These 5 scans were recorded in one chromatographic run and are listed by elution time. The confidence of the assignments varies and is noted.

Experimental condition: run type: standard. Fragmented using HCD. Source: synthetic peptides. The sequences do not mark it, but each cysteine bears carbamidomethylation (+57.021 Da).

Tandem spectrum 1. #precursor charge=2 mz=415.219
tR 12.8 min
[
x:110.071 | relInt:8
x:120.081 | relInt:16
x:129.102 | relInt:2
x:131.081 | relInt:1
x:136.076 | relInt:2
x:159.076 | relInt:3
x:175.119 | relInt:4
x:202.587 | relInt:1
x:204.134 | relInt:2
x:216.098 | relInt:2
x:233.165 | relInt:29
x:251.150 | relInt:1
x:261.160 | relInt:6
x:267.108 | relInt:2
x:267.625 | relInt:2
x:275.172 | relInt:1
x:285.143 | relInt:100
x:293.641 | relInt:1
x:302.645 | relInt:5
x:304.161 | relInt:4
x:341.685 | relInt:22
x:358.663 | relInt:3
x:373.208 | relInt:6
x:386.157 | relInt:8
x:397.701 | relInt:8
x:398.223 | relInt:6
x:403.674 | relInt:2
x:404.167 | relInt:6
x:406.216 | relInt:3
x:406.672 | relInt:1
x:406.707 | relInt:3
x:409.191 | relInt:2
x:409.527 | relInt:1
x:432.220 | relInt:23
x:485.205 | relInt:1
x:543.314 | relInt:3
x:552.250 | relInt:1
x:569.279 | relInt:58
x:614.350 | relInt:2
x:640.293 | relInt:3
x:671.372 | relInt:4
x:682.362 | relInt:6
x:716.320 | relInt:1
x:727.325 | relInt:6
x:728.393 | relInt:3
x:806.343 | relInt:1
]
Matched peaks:
ion	m/z
y1 +R	175.119
y2 +E	304.161
y3 +Q	432.220
y4 +H	569.279
y4 2+	285.143
y5 +L	682.362
y5 2+	341.685
b2 +FL	261.160
b3 +H	398.223
y4-NH3	552.250
a2	233.165
prec-H2O 2+	406.216
prec-NH3 2+	406.707
internal-LH	251.150
Imm-H	110.071
Imm-F	120.081
Candidate sequences:
#1 FLHQER (confident)

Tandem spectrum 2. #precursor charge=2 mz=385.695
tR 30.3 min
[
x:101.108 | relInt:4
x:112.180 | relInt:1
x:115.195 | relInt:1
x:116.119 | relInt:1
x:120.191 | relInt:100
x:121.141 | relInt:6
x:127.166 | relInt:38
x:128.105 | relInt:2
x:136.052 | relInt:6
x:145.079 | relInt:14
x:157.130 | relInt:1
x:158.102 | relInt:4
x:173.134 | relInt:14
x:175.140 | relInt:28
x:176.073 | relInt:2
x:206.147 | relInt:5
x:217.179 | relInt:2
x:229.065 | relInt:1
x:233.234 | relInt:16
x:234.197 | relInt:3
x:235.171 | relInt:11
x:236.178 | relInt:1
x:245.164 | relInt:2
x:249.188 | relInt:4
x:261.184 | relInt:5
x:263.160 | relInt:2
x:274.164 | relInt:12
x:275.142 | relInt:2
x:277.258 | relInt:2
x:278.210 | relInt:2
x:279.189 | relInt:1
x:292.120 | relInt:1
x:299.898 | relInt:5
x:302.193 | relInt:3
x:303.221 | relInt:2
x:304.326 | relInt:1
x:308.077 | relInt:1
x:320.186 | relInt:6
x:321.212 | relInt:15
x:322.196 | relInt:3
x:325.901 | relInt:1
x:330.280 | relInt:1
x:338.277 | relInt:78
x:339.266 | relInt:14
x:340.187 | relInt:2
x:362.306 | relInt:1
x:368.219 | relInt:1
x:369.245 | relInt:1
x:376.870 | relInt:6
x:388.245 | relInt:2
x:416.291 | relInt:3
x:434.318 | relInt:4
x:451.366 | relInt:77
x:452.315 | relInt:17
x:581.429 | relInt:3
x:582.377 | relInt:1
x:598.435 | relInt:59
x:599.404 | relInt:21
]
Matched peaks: no ion series assigned
Candidate sequences:
#1 GDFLYR (tentative)

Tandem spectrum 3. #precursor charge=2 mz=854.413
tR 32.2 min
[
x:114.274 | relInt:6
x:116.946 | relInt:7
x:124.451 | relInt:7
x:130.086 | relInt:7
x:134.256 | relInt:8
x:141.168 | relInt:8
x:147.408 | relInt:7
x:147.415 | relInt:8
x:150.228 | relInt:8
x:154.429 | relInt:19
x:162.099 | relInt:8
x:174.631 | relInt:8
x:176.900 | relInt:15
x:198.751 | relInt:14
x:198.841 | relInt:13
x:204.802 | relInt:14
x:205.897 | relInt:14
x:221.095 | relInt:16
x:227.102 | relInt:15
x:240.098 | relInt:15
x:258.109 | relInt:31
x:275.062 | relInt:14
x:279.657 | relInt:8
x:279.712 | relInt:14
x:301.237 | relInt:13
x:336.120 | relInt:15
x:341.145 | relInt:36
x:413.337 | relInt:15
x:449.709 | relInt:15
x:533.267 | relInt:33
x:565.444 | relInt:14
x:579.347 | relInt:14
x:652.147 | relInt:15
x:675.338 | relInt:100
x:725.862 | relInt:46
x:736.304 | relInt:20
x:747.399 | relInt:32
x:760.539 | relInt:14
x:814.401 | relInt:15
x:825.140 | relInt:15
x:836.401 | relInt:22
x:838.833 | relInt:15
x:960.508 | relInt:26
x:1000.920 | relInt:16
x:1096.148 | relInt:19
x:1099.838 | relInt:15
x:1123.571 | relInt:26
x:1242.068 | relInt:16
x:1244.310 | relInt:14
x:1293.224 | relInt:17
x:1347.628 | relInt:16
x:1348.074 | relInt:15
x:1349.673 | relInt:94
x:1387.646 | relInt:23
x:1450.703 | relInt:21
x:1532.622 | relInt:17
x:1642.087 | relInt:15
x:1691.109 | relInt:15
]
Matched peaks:
ion	m/z
y5	533.267
y7 +TI	747.399
y9 +NV	960.508
y10 +Y	1123.571
y12 +PE	1349.673
y12 2+	675.338
y13 +T	1450.703
y13 2+	725.862
b2 +EQ	258.109
b2-H2O	240.098
b3-H2O	341.145
internal-PE	227.102
Candidate sequences:
#1 EQTPEYNVTIAATDR (fairly confident)

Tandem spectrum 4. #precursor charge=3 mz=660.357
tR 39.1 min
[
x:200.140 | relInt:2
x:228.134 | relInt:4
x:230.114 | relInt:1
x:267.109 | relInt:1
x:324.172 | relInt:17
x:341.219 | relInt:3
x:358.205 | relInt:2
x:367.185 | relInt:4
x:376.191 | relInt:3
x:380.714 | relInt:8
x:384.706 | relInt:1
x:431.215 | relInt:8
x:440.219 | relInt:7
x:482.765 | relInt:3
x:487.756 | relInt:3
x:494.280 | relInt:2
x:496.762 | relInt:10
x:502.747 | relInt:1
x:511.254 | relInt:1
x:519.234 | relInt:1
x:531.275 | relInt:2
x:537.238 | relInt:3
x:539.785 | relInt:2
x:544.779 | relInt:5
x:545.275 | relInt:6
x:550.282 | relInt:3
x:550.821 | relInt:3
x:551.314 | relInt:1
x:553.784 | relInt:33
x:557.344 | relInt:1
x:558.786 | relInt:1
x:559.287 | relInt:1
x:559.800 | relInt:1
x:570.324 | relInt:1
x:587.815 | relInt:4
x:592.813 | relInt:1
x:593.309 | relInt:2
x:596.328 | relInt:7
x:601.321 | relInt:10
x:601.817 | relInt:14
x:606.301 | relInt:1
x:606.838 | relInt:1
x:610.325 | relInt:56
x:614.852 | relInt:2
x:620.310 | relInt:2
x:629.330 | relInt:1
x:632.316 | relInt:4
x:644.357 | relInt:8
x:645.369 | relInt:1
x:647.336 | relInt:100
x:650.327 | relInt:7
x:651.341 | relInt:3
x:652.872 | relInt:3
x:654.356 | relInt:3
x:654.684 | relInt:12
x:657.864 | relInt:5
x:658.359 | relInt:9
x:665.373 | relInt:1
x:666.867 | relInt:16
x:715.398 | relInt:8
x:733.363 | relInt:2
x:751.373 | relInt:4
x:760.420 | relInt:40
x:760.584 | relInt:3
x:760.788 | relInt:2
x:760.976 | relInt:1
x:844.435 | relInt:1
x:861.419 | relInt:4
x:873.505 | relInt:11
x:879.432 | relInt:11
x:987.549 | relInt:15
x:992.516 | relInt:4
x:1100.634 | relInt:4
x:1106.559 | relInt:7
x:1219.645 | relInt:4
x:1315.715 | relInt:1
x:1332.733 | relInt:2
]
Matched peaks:
ion	m/z
y6	550.282
y7 +P	647.336
y7 2+	324.172
y8 +L	760.420
y8 2+	380.714
y9 +I	873.505
y10 +N	987.549
y10 2+	494.280
y11 +L	1100.634
y11 2+	550.821
y12 2+ +Q	614.852
y13 2+ +T	665.373
b2 +EH	267.109
b5 +AAQ	537.238
b6 +L	650.327
b7 +T	751.373
b7 2+	376.191
b8 +Q	879.432
b8 2+	440.219
b9 +L	992.516
b9 2+	496.762
b10 +N	1106.559
b10 2+	553.784
b11 +I	1219.645
b11 2+	610.325
b12 +L	1332.733
b12 2+	666.867
b13 2+ +P	715.398
y7-H2O	629.330
b5-H2O	519.234
b6-H2O	632.316
b7-H2O	733.363
b7-H2O 2+	367.185
b8-H2O	861.419
b8-H2O 2+	431.215
b9-H2O 2+	487.756
b10-H2O 2+	544.779
b10-NH3 2+	545.275
b11-H2O 2+	601.321
b11-NH3 2+	601.817
b12-H2O 2+	657.864
b12-NH3 2+	658.359
prec-H2O 3+	654.356
prec-NH3 3+	654.684
internal-LN-CO	200.140
internal-LN	228.134
internal-TQ	230.114
internal-LNI	341.219
Candidate sequences:
#1 EHAAQLTQLNILPGTSTGK (confident)

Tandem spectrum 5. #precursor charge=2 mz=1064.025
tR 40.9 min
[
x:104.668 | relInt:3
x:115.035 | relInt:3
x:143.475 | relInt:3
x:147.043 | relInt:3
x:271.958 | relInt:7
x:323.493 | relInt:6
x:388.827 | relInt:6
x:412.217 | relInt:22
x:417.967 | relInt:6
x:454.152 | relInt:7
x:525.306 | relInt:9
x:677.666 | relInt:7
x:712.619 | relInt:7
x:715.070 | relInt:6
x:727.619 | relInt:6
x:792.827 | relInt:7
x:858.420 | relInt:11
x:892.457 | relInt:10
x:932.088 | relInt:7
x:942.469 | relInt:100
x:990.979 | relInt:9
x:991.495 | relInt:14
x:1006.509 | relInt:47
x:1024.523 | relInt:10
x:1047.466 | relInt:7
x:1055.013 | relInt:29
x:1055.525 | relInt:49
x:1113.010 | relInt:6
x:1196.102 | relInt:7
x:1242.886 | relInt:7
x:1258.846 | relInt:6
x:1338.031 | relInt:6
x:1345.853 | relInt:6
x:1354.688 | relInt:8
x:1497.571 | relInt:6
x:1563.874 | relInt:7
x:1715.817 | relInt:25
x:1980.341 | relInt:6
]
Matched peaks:
ion	m/z
y8	892.457
y12	1354.688
y15 +PYT	1715.817
y15 2+	858.420
y17 2+ +PA	942.469
y18 2+ +K	1006.509
b4	412.217
b18 2+	990.979
prec-H2O 2+	1055.013
prec-NH3 2+	1055.525
Candidate sequences:
#1 DKPAPYTFTDVSSLCGLQK (fairly confident)